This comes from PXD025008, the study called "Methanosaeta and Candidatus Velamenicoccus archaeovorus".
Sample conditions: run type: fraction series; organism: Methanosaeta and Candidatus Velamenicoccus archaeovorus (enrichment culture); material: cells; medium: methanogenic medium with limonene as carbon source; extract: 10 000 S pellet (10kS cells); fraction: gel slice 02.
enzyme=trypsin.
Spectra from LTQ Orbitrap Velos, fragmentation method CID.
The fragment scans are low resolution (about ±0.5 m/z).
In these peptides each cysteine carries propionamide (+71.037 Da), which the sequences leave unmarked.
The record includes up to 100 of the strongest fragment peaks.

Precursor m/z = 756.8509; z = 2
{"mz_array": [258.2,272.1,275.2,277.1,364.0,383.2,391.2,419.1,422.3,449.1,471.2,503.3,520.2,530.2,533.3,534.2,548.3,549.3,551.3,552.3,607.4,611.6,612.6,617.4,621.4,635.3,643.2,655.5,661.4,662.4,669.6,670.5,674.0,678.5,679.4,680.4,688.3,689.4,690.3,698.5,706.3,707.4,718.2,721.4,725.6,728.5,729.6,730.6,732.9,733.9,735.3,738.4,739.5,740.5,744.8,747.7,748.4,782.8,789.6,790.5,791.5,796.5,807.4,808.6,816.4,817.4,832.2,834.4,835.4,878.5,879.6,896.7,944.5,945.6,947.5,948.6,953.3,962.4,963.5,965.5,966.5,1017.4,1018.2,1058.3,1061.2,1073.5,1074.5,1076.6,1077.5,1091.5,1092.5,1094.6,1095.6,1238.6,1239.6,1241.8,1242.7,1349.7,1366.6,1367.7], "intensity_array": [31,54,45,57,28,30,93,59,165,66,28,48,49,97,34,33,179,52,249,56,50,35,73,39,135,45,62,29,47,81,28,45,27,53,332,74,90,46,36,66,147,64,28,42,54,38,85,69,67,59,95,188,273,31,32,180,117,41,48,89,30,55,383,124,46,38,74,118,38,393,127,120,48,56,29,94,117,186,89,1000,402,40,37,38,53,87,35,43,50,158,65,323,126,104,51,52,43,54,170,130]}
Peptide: VGDFESAQQEFQK
Certainty: 99%
Precursor error: -1.3 ppm
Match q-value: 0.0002
Neutral mass: 1511.687 Da
Order not fixed by the main ion series: V1-D3
Marked peaks: y8 965.5 | y8 13C 966.5 | y7 878.5 | y6 807.4 | y5 679.4 | y9 1094.6 | y4 551.3 | b9 962.4 | precursor-H2O++ 747.7 | b5 548.3 | b12 1366.6 | y3 422.3 | b10 1091.5 | b7 706.3 | y10++ 621.4 | b12 13C 1367.7 | y7 13C 879.6 | y9 13C 1095.6 | y6 13C 808.6 | b8 834.4 | b11 1238.6 | b5-H2O 530.2 | a4 391.2 | b7-H2O 688.3 | y6-NH3 790.5 | b9 13C 963.5 | b10-H2O 1073.5 | y5-NH3 662.4 | y5 13C 680.4 | b10 13C 1092.5 | b4 419.1 | y4 13C 552.3 | b3 272.1 | b5 13C 549.3 | b11 13C 1239.6 | y9-NH3 1077.5 | a5 520.2 | b9-H2O 944.5 | y5-H2O 661.4 | b8-H2O 816.4 | b7-H2O 13C 689.4 | b6 635.3 | y2 275.2 | y9-H2O 1076.6 | b6-H2O 617.4 | b8 13C 835.4 | y4-H2O 533.3 | y2-NH3 258.2 | y6-NH3 13C 791.5 | y8-H2O 947.5